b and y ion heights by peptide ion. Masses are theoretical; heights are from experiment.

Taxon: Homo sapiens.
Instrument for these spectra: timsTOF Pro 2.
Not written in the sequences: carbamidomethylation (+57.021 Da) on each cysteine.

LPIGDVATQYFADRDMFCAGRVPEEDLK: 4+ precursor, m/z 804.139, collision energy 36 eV
260.1969|100[y2]  324.2282|46[b3]  496.2766|38[b5]  504.2664|61[y4]  595.3450|37[b6]
710.8481|35[y12(2+)]  730.3618|11[y6]  776.3683|81[y13(2+)]  829.4302|26[y7]  911.9324|35[y15(2+)]
969.4459|22[y16(2+)]  1042.5527|7[y9]  1274.5834|29[y21(2+)]  1310.1019|55[y22(2+)]  1359.6361|27[y23(2+)]
1445.6604|49[y25(2+)]

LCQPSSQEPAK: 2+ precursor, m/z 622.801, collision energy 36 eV
315.2027|41[y3]  444.2453|100[y4]  572.3038|15[y5]  659.3359|22[y6]  746.3679|16[y7]
843.4207|18[y8]  971.4792|27[y9]  1131.5099|6[y10]

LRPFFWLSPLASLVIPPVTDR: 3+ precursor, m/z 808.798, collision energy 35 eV
399.2294|40[y7(2+)]  480.7763|31[b7(2+)]  490.2620|35[y4]  587.3148|19[y5]  629.3608|16[b10(2+)]
661.3820|22[b5]  664.8793|36[b11(2+)]  684.3675|100[y6]  689.4086|26[y13(2+)]  708.3953|26[b12(2+)]
764.9374|34[b13(2+)]  797.4516|22[y7]  814.4716|29[b14(2+)]  871.0136|23[b15(2+)]  896.5200|36[y8]
960.5454|11[b7]  1029.5748|20[y18(2+)]  1047.5774|10[b8]  1096.6361|14[y10]  1167.6732|27[y11]